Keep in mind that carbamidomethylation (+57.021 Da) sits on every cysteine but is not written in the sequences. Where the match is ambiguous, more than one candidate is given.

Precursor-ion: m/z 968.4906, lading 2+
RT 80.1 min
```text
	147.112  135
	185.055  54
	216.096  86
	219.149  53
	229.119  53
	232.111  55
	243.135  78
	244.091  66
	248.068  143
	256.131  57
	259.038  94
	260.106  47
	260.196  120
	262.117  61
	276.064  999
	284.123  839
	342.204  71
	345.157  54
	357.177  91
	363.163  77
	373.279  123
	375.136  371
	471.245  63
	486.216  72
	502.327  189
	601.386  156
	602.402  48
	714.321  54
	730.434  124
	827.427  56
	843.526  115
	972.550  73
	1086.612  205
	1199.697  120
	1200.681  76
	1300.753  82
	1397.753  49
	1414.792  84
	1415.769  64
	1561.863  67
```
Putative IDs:
* DCVFNTLNELEVELLK - 99%
Elemental formula: C85H138N20O29S
Mass error: +0.4 ppm
Bonds covered: 14 of 15
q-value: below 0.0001
Organism: Homo sapiens
Measured neutral mass: 1934.967 Da
Stretches of unproven order: D1-C2
Marked peaks: y1 at 147.11; int. EV at 229.12; int. CV-CO at 232.11; int. EL at 243.14; a2 at 248.07; int. CV at 260.11; y2 at 260.20; b2 at 276.06; int. LEV at 342.20; int. LNE at 357.18; y3 at 373.28; b3 at 375.14; int. ELEV at 471.25; y4 at 502.33; y5 at 601.39; y6 at 730.43; y7 at 843.53; y8 at 972.55; y9 at 1086.61; y10 at 1199.70; y11 at 1300.75; y12-NH3 at 1397.75; y12 at 1414.79; y13 at 1561.86

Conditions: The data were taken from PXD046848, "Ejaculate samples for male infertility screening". Biological source: Homo sapiens. Experimental condition: material: whole ejaculate; clinical group: healthy normozoospermic fertile. enzyme=trypsin. Data acquired on Q Exactive HF.